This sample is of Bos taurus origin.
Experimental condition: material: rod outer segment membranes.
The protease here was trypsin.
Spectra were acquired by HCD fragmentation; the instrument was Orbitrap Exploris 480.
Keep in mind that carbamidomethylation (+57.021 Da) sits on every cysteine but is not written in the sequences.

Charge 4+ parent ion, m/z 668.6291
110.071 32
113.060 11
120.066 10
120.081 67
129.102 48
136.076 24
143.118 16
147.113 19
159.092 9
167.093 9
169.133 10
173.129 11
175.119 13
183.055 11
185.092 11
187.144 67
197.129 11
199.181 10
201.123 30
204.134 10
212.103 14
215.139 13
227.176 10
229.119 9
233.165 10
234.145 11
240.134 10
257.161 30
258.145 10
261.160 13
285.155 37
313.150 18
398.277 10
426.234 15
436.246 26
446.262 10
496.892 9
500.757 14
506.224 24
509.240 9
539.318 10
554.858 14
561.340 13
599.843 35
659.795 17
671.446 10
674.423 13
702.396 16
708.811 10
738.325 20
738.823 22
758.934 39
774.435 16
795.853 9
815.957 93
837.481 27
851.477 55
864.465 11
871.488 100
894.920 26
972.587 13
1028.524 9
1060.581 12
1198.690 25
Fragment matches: F immonium = 120.081 | y1-H2O = 129.102 | Y immonium = 136.076 | y1 = 147.113 | y3^2 = 167.093 | y2 = 204.134 | GLN internal = 285.155 | PSQ internal = 313.150 | b4 = 398.277 | PSQI internal = 426.234 | y8^2 = 436.246 | y4 = 446.262 | PSQIL internal = 539.318 | b5 = 561.340 | b6 = 674.423 | b13^2 = 702.396 | b14^2 = 758.934 | y7 = 774.435 | b15^2 = 815.957 | b16^2 = 851.477 | y8 = 871.488
Best match: KGIVYIFNGRPTGLNAVPSQILEGK
Confidence in the match: near certain
PTMs: none | Monoisotopic mass: 2670.4857 Da | Precursor mass error: +0.6 ppm | Bond coverage: 13 of 24 | Order taken from the database: K1-V4, F7-G13, S19-I21